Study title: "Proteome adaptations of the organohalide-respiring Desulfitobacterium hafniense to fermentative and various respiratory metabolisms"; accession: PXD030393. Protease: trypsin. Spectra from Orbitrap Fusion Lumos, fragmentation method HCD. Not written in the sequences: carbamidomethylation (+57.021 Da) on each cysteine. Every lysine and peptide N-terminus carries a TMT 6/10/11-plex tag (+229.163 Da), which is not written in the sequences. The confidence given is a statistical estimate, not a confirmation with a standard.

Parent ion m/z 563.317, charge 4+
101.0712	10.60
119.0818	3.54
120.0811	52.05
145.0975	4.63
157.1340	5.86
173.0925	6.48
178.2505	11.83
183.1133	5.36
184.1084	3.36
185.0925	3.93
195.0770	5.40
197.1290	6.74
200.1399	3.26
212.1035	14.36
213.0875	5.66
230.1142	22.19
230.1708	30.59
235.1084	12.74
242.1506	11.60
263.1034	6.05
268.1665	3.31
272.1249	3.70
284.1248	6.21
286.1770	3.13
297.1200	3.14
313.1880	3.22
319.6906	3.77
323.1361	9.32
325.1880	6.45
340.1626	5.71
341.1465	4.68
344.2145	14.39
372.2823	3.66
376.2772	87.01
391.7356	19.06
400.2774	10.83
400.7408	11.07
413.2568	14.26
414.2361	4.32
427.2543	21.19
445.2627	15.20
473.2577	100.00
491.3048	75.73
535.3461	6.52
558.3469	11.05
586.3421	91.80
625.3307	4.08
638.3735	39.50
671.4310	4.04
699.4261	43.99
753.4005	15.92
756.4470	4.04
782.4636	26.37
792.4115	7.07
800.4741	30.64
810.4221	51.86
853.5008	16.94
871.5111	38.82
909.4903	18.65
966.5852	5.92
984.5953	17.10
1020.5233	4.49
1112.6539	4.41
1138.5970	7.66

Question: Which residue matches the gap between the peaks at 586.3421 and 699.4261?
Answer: Gap: 113.0840 | Match: leucine or isoleucine (L/I) | Residue mass: 113.0841

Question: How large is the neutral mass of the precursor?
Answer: 2249.239 Da. Working: subtract the proton mass 1.00728 from the m/z, then multiply by 4.

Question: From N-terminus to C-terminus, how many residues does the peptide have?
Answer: Length: 16 residues.

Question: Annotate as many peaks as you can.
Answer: y1 at 376.2772 | y2 at 491.3048 | y3 at 638.3735 | y3²⁺ at 319.6906 | y4 at 753.4005 | y5 at 810.4221 | y6 at 909.4903 | y8 at 1138.5970 | b1 at 344.2145 | b2 at 473.2577 | b3 at 586.3421 | b4 at 699.4261 | b5 at 800.4741 | b6 at 871.5111 | b7 at 984.5953 | b8 at 1112.6539 | y5-H2O at 792.4115 | y7-NH3 at 1020.5233 | b5-H2O at 782.4636 | b6-H2O at 853.5008 | b7-H2O at 966.5852 | a2 at 445.2627 | a3 at 558.3469 | a4 at 671.4310 | internal TA-CO at 145.0975 | internal TA at 173.0925 | internal QT-H2O at 212.1035 | internal QT at 230.1142 | internal DF-CO at 235.1084 | internal LQ at 242.1506 | internal DF at 263.1034 | internal LTA-H2O at 268.1665 | internal VGD at 272.1249 | internal LTA at 286.1770 | internal ALQ at 313.1880 | internal TALQ at 414.2361 | immonium Q at 101.0712 | immonium F at 120.0811 | whole tag at 230.1708

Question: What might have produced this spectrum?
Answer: NELLTALQTQVGDFDK
Chance of being right: 0.99

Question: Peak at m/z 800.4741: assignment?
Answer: That's b5 at m/z 800.4741, in other words the first 5 residues (NELLT), charge 1+.